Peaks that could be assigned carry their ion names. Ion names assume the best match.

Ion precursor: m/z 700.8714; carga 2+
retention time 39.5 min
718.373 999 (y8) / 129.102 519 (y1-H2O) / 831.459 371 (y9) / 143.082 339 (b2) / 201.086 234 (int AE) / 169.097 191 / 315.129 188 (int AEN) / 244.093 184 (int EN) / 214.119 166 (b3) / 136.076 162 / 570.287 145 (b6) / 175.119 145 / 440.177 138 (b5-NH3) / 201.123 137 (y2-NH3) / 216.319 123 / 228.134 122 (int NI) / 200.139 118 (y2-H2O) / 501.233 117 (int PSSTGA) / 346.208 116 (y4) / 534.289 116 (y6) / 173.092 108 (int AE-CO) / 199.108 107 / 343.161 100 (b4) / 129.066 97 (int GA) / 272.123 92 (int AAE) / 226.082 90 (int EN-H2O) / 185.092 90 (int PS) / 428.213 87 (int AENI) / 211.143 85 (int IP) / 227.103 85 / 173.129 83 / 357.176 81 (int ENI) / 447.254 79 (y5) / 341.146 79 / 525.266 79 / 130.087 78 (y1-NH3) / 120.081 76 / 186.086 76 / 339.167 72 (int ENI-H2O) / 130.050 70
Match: AAAENIIPSSTGAAK
Estimated probability: 0.99
Modified residues: none
Chemical formula: C59H101N17O22
Calculated monoisotopic mass: 1399.7307 Da
Error: -1.8 ppm
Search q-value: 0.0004
Neutral mass: 1399.728 Da
Order taken from the database: N5-I6, P8-S9, G12-K15

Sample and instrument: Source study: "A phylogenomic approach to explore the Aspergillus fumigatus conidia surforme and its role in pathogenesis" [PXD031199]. Experimental condition: material: conidial surface peptides (trypsin shaving); medium: potato dextrose agar. Protein digestion was performed with trypsin. These spectra were measured on Q Exactive HF.